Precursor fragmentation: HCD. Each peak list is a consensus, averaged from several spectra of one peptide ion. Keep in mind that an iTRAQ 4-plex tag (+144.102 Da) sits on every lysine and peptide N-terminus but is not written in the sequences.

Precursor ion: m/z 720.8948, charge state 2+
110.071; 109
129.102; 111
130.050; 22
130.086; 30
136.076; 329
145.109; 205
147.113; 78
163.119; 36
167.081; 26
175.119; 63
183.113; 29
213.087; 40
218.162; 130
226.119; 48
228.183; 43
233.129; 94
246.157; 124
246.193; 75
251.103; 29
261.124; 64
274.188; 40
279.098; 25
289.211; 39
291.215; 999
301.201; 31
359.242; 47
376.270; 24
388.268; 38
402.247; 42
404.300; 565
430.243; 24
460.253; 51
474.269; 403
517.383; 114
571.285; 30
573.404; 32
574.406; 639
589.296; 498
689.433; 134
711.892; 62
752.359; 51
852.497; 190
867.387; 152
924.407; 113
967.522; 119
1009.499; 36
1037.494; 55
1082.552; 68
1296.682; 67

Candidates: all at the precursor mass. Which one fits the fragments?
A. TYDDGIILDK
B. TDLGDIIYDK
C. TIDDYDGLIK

The answer is C, TIDDYDGLIK.

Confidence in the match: confident, 99%
Peaks accounted for: Y immonium 136.08, tag ion 145.11, a1 218.16, b1 246.16, int. DY-CO 251.10, y1-NH3 274.19, int. DY 279.10, y1 291.22, b2 359.24, y2 404.30, b3 474.27, y3 517.38, b4-H2O 571.29, y4 574.41, b4 589.30, y5 689.43, precursor-H2O²⁺ 711.89, b5 752.36, y6 852.50, b6 867.39, b7 924.41, y7 967.52, a8 1009.50, b8 1037.49, y8 1082.55